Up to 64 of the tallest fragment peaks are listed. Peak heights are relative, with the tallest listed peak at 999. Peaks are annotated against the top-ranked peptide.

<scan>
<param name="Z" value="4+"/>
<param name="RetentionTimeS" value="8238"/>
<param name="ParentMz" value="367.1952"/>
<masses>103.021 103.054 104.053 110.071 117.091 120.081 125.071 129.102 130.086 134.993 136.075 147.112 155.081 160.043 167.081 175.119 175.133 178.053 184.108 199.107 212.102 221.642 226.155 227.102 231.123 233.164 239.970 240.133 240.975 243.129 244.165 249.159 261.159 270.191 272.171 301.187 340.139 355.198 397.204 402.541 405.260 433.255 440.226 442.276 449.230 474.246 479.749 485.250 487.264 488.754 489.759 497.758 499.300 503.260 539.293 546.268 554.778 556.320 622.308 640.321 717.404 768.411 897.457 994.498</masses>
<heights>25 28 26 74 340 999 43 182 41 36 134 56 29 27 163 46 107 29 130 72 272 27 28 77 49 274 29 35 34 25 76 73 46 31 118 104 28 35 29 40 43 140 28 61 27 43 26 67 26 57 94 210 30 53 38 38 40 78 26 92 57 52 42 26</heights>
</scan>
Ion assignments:
| m/z | ion |
|---|---|
| 110.071 | imm(H) |
| 120.081 | imm(F) |
| 129.102 | y1-H2O |
| 130.086 | y1-NH3 |
| 147.112 | y1 |
| 155.081 | GP internal |
| 184.108 | PN-CO internal |
| 199.107 | PE-CO internal |
| 212.102 | PN internal |
| 226.155 | y2-H2O |
| 227.102 | PE internal |
| 233.164 | a2 |
| 244.165 | y2 |
| 261.159 | b2 |
| 301.187 | y3 |
| 340.139 | HW(+15.99) internal |
| 355.198 | PEK internal |
| 402.541 | y10+++ |
| 440.226 | y7-H2O++ |
| 449.230 | y7++ |
| 485.250 | y4-H2O |
| 488.754 | y8-H2O++ |
| 497.758 | y8++ |
| 503.260 | y4 |
| 546.268 | y9-NH3++ |
| 554.778 | y9++ |
| 640.321 | y5 |
| 768.411 | y6 |
| 897.457 | y7 |
| 994.498 | y8 |
Peptide call: FLPNPEKHW(+15.99)GPK (confidence 70%); alternatively FLPNPEKH(+15.99)WGPK (confidence 5%)
Positional isomers that this scan does not fully resolve.

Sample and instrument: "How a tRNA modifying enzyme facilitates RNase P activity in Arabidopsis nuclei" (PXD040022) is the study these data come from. Sample source (organism): Nicotiana benthamiana. Sample conditions: material: leaves; extract: immunoprecipitation. The sample was digested using trypsin. The instrument used was Q Exactive.